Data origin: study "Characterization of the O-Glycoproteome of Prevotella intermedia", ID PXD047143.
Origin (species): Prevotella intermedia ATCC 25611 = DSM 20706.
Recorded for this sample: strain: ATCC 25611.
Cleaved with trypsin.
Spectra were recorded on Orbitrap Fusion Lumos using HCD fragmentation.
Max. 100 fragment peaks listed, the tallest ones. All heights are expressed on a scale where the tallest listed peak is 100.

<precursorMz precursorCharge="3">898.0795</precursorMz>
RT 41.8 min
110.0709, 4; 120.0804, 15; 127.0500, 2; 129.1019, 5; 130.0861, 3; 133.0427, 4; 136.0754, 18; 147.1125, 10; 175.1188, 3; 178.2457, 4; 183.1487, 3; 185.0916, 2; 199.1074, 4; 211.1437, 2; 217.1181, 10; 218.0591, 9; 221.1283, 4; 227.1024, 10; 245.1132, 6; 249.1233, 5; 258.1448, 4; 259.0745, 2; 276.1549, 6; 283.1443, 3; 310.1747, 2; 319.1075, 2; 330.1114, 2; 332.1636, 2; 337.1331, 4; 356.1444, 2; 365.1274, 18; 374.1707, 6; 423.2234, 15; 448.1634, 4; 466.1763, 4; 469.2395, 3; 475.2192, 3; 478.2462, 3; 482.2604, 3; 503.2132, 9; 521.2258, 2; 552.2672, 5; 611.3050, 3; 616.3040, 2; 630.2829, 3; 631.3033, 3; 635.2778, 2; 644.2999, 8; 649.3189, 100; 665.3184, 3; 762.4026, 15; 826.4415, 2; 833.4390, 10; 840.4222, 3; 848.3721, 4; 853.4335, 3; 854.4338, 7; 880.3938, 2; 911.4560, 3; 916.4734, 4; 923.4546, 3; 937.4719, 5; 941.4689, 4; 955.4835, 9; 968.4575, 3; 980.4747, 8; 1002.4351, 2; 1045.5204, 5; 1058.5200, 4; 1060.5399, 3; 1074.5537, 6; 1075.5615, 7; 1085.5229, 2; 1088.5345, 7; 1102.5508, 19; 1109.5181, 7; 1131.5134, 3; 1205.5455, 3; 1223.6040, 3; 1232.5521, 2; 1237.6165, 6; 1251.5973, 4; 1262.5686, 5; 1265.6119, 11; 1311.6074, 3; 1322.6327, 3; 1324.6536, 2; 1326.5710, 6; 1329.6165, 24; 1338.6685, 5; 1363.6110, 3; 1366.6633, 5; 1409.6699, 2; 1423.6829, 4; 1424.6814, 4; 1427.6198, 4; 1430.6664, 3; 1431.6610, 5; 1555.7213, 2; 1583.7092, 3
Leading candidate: TE[Methyl]ENRPLTFYTGC[Carbamidomethyl]EM[Oxidation]ALPEFEK [highly likely]
PTMs: methylation on E2, carbamidomethylation on C13 and oxidation on M15
Molecular formula: C118H178N28O40S2
Monoisotopic mass: 2691.2197 Da
Precursor error: -1.1 ppm
Intensity explained: 73%
Bonds covered: 17 of 21
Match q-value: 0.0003
Neutral mass: 2691.217 Da
Marked peaks:
147.1125,y1
276.1549,y2
423.2234,y3
552.2672,y4
649.3189,y5
762.4026,y6
833.4390,y7
980.4747,y8
1109.5181,y9
635.2778,y10(2+)
1326.5710,y11
1427.6198,y12
245.1132,b2
644.2999,b5
854.4338,b7
955.4835,b8
478.2462,b8(2+)
1102.5508,b9
1265.6119,b10
1366.6633,b11
1423.6829,b12
1583.7092,b13
129.1019,y1-H2O
130.0861,y1-NH3
258.1448,y2-H2O
631.3033,y5-H2O
916.4734,y8-CH4SO
1045.5204,y9-CH4SO
1205.5455,y10-CH4SO
1262.5686,y11-CH4SO
1363.6110,y12-CH4SO
227.1024,b2-H2O
356.1444,b3-H2O
937.4719,b8-H2O
469.2395,b8-H2O(2+)
1085.5229,b9-NH3
848.3721,b14-NH3(2+)
217.1181,a2
616.3040,a5
826.4415,a7
1074.5537,a9
1237.6165,a10
1338.6685,a11
1555.7213,a13
183.1487,internal PL-CO
211.1437,internal PL
218.0591,internal GC[Carbamidomethyl]
221.1283,internal TF-CO
249.1233,internal TF
319.1075,internal TGC[Carbamidomethyl]
332.1636,internal M[Oxidation]AL
374.1707,internal PEF
503.2132,internal PEFE
120.0804,F immonium
133.0427,C(cam) immonium
136.0754,Y immonium
1075.5615,a9 M+1
1424.6814,b12 M+1